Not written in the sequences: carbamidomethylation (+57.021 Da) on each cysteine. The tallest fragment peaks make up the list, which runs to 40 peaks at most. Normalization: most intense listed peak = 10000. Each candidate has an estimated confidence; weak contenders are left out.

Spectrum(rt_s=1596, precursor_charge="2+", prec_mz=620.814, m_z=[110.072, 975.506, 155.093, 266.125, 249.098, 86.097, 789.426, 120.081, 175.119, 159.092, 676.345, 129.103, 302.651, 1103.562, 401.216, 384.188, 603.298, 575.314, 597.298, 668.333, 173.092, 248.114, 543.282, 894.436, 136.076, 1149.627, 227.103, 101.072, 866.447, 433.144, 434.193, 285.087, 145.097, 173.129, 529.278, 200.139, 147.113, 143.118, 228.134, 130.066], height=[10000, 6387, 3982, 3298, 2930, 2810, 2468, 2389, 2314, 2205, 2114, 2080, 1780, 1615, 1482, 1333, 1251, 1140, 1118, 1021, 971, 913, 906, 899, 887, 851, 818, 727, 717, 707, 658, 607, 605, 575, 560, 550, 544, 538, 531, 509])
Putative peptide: HQWIFQPER - secure, 99%
Modifications: none
Molecular formula: C58H81N17O14
Calculated monoisotopic mass: 1239.6149 Da
Intensity explained: 68%
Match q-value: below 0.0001
Peak assignments: 175.119 y1 +R | 401.216 y3 +PE | 529.278 y4 +Q | 676.345 y5 +F | 789.426 y6 +I | 975.506 y7 +W | 1103.562 y8 +Q | 266.125 b2 +HQ | 384.188 y3-NH3 | 543.282 y8-H2O 2+ | 248.114 b2-H2O | 249.098 b2-NH3 | 434.193 b3-H2O | 227.103 internal PE | 86.097 L/I immonium | 101.072 Q immonium | 110.072 H immonium | 120.081 F immonium | 159.092 W immonium

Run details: The biological material was derived from Echinococcus multilocularis. Experimental condition: material: metacestode vesicle tissue; method: nanoLC C18, Q Exactive, data-dependent label-free. Enzyme used for proteolysis: trypsin. Fragmentation method: HCD.